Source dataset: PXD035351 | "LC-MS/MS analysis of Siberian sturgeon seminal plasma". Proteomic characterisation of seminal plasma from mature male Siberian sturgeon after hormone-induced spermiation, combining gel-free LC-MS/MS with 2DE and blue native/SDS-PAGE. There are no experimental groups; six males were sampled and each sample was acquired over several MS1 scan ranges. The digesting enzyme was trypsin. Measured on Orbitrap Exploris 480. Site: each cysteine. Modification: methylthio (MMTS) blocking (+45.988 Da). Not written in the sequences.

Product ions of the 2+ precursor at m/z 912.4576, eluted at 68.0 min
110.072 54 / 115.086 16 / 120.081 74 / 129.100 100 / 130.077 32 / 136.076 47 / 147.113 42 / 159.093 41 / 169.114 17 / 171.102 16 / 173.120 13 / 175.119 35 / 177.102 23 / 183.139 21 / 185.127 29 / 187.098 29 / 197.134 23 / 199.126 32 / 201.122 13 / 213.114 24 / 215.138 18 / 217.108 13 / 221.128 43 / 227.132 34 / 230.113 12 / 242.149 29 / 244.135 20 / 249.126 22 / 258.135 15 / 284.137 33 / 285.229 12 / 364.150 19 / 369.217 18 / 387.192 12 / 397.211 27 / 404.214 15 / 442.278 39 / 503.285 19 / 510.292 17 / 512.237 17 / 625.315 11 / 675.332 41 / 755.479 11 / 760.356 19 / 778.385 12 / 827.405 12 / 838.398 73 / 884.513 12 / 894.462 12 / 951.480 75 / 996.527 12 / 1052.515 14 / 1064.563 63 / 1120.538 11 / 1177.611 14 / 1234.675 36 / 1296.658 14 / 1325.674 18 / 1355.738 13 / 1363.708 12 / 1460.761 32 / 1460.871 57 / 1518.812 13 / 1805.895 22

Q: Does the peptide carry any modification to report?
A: Negative.

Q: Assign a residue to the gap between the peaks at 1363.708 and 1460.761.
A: Gap: 97.053 | Match: proline (P) | Residue mass: 97.053

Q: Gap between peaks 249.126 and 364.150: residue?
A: The difference is 115.024, which corresponds to aspartate (D), residue mass 115.027.

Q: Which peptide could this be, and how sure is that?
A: TFDPEGLIIYGDVQEK
Estimated confidence: 99%

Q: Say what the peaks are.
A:
y1 147.113
y3 404.214
y4 503.285
y6 675.332
y7 838.398
y8 951.480
y9 1064.563
y11 1234.675
y12 1363.708
y13 1460.761
b2 249.126
b3 364.150
b7 760.356
y3-NH3 387.192
a2 221.128
internal PEGL 397.211
internal PEGLI 510.292
immonium F 120.081
immonium Y 136.076

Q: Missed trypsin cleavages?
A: Count: 0.

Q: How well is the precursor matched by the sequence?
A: From the calculated m/z, 912.4567, an error of +1.0 ppm follows.

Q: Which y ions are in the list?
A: y1, y3, y4, y6, y7, y8, y9, y11, y12 and y13.

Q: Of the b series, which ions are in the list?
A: b2, b3 and b7.